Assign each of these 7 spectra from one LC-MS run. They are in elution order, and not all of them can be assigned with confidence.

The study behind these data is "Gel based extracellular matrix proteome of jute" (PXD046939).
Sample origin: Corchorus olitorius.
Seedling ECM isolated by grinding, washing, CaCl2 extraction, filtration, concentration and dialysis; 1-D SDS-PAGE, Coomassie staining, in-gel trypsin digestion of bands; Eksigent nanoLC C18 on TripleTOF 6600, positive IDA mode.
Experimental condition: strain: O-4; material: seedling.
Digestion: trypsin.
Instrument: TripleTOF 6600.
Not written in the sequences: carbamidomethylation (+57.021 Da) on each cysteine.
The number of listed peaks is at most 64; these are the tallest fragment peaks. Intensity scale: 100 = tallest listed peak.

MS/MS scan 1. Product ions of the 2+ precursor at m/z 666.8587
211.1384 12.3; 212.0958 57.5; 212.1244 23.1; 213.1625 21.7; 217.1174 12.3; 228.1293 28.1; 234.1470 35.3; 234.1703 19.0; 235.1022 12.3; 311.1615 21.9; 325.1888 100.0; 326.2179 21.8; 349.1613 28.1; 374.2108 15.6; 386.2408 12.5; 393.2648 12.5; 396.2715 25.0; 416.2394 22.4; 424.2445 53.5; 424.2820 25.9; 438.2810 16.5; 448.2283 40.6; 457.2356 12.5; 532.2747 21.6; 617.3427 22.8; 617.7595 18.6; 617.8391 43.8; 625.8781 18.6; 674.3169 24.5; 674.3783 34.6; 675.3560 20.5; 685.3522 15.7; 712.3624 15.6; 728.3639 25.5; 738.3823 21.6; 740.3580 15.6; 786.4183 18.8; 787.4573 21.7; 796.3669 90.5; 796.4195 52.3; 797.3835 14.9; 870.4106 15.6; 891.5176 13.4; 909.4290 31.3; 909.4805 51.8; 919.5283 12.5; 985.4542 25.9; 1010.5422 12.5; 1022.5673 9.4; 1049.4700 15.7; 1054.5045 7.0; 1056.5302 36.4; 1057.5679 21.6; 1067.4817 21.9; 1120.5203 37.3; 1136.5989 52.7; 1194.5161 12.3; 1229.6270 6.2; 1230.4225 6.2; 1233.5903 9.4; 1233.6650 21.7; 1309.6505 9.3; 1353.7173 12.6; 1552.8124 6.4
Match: VPNLIGGSFVDSK
ID confidence: confident
Modifications: none
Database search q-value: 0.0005
Precursor neutral mass: 1331.703 Da
Residues whose order the peaks leave open: G6-F9, S12-K13
Peak labels: 325.1888 internal PNL | 796.3669 y8 | 424.2445 b4 | 1136.5989 y11 | 909.4805 y9 | 448.2283 y4 | 234.1470 y2 | 349.1613 y3 | 617.3427 y12++ | 311.1615 b3 | 1233.6650 y12 | 797.3835 y8 isotope | 217.1174 y2-NH3 | 1022.5673 y10

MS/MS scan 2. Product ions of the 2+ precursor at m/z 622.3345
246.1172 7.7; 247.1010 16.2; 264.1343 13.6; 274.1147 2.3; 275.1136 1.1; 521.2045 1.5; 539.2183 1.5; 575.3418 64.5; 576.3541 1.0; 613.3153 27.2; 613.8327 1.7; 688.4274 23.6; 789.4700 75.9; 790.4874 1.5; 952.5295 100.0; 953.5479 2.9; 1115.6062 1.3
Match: QYYTLSVLTR
ID confidence: confident
Modifications: none
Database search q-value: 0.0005
Precursor neutral mass: 1242.654 Da
Residues whose order the peaks leave open: Q1-Y2, S6-R10
Peak labels: 952.5295 y8 | 789.4700 y7 | 575.3418 y5 | 688.4274 y6 | 953.5479 y8 isotope | 274.1147 b2-H2O | 576.3541 y5 isotope

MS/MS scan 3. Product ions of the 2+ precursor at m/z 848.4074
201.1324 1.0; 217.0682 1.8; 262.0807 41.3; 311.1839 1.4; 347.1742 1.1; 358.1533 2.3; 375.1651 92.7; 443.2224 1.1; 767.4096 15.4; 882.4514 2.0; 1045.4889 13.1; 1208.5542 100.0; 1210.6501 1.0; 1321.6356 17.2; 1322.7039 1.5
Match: M(ox)NLIYYDLYQSTR
ID confidence: confident
Modifications: oxidation on M1
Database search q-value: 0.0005
Precursor neutral mass: 1694.800 Da
Residues whose order the peaks leave open: M1-N2, L8-R13
Peak labels: 1208.5542 y9 | 375.1651 b3 | 262.0807 b2 | 1321.6356 y10 | 767.4096 y6 | 1045.4889 y8 | 358.1533 b3-NH3 | 882.4514 y7 | 347.1742 a3

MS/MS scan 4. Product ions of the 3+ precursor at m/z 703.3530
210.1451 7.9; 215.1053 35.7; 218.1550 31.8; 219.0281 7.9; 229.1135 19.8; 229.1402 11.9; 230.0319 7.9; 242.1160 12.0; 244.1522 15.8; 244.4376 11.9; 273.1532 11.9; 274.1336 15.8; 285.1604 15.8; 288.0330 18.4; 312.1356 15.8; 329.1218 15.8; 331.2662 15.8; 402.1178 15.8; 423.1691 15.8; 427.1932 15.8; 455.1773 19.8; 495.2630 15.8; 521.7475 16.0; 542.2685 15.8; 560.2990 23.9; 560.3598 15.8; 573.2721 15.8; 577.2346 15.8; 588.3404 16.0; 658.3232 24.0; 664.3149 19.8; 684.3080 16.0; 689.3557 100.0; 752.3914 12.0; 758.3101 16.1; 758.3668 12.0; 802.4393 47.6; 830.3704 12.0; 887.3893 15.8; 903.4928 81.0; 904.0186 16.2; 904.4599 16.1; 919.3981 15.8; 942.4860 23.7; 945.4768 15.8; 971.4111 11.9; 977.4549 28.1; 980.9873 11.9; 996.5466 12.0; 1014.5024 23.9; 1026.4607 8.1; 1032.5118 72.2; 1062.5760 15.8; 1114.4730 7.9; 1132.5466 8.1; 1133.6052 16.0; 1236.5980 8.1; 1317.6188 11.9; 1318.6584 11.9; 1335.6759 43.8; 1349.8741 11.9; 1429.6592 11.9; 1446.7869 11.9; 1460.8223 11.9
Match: DVLDGSSVGFVETLENDLAK
ID confidence: confident
Modifications: none
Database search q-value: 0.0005
Precursor neutral mass: 2107.037 Da
Residues whose order the peaks leave open: D1-V2, L3-V8, N16-L18, A19-K20
Peak labels: 689.3557 y6 | 903.4928 y8 | 1032.5118 y9 | 802.4393 y7 | 1335.6759 y12 | 215.1053 b2 | 218.1550 y2 | 977.4549 b10 | 560.2990 y5 | 1014.5024 y9-H2O | 752.3914 y14-H2O++ | 830.3704 b9 | 1317.6188 y12-H2O | 1318.6584 y12-NH3

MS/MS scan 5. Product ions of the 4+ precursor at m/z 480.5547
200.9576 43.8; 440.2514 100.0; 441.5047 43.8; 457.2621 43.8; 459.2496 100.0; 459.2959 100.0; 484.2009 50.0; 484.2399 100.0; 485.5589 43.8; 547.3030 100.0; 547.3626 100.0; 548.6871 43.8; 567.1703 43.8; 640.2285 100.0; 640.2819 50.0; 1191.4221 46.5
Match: unassigned
Precursor neutral mass: 1918.190 Da

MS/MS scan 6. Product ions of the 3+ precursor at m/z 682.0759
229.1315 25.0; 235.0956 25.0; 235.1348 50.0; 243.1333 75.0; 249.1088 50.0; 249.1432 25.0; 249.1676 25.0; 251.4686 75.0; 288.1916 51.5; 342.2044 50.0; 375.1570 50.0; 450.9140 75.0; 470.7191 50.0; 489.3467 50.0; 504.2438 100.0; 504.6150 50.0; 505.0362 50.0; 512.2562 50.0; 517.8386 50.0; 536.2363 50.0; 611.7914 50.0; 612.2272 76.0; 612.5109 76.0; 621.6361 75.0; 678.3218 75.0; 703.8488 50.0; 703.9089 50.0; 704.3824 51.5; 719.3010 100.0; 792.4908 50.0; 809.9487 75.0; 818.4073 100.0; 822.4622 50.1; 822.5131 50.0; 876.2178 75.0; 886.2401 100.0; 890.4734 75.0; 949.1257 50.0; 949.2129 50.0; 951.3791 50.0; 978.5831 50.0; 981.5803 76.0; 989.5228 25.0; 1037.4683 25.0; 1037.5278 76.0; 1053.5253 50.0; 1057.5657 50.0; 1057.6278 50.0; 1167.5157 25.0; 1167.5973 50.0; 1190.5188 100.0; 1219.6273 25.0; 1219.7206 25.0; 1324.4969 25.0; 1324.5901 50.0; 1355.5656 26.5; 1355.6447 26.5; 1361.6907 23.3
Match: no peptide assigned
Precursor neutral mass: 2043.206 Da

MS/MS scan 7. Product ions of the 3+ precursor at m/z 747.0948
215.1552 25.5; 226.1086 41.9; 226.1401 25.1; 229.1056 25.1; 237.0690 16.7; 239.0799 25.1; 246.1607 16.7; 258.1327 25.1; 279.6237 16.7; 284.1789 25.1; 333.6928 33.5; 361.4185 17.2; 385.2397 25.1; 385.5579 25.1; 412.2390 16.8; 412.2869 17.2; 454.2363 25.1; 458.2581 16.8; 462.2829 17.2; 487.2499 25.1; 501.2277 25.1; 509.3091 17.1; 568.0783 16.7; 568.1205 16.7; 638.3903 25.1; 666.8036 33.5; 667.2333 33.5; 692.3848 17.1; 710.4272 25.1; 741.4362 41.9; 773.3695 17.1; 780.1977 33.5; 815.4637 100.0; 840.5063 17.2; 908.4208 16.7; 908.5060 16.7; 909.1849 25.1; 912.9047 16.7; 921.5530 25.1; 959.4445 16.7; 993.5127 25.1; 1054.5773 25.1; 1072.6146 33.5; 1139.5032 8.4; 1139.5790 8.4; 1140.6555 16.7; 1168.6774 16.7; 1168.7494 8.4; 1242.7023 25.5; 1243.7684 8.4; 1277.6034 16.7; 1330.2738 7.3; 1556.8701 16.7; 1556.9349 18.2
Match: VEPGAIVAIFGLGTVGLAVAEGAK
ID confidence: tentative
Precursor neutral mass: 2238.263 Da
Peak labels: 815.4637 y9 | 741.4362 p-NH3+++ | 1072.6146 y12 | 1242.7023 y14 | 454.2363 b5 | 1054.5773 b11 | 509.3091 internal PGAIVA | 1168.6774 y13-NH3 | 1556.8701 y17-NH3